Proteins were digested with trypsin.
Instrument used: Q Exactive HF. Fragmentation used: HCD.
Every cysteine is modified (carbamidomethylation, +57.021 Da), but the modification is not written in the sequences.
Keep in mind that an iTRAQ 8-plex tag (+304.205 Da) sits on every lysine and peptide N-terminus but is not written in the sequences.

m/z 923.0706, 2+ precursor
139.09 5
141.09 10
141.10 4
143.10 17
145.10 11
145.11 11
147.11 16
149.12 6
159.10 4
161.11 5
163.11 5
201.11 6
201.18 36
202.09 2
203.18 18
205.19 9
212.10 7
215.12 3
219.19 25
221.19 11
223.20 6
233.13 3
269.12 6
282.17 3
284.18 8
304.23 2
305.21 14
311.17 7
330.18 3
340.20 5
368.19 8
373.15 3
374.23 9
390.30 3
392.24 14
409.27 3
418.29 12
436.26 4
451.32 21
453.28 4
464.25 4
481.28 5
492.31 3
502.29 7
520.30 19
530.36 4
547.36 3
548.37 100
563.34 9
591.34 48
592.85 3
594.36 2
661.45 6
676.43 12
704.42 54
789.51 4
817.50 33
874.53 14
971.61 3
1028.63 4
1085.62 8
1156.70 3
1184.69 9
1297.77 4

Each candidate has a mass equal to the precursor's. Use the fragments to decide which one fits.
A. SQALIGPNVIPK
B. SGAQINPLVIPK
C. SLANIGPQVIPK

A = SQALIGPNVIPK.

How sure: 99%
Fragment matches:
212.10	int PN
269.12	int GPN
305.21	tag ion
311.17	int PNV
368.19	int GPNV
392.24	b1
451.32	y1
492.31	a2
502.29	b2-H2O
520.30	b2
530.36	y2-H2O
548.37	y2
563.34	a3
591.34	b3
661.45	y3
676.43	a4
704.42	b4
789.51	a5
817.50	b5
874.53	b6
971.61	y6
1028.63	y7
1085.62	b8
1184.69	b9
1297.77	b10